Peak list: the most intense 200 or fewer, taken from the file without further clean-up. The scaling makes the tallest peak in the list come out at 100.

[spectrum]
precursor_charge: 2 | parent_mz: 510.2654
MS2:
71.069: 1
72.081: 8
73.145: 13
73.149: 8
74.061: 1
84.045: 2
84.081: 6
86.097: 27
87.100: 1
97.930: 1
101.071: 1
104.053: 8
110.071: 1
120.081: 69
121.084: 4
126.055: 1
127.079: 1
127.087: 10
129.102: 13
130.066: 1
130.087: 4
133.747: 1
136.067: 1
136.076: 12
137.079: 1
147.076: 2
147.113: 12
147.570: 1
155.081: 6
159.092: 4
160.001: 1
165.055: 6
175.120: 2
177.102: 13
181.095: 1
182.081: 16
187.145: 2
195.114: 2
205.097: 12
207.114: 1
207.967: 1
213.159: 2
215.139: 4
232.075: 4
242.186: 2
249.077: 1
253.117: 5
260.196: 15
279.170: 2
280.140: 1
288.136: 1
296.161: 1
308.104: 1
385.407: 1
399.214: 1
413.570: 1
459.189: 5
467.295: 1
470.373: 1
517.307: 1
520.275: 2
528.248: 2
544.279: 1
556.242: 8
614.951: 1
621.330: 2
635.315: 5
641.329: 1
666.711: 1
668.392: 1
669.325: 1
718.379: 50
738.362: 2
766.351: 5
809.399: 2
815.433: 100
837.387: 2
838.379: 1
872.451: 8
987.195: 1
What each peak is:
74.061: imm. T
84.045: imm. E-H2O
84.081: imm. K-NH3
86.097: imm. L/I
87.100: imm. L/I M+1
104.053: imm. M
120.081: imm. F
121.084: imm. F M+1
127.087: int. GP-CO
129.102: y1-H2O
130.087: y1-NH3
147.113: y1
155.081: int. GP
177.102: a2
195.114: int. PP
205.097: b2
242.186: y2-H2O
260.196: y2
296.161: int. PPT
399.214: y7-H2O++
459.189: int. PTME
520.275: y4
556.242: int. PPTME
621.330: y5
669.325: int. PPTMEL
718.379: y6
815.433: y7
872.451: y8
Best candidate: FGPPTMELK (near certain, 99%)
Molecular formula: C47H74N10O13S
Explained intensity: 73%
Bonds covered: 7 of 8
Protein's organism: Nematostella vectensis
Neutral mass: 1018.516 Da
Order not shown by the fragments: M6-E7

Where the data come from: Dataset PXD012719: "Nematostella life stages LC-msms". The sample originates from Nematostella vectensis. The protease used was trypsin. The instrument used was Q Exactive. The software merged each recognised isotope cluster into one peak at charge 1.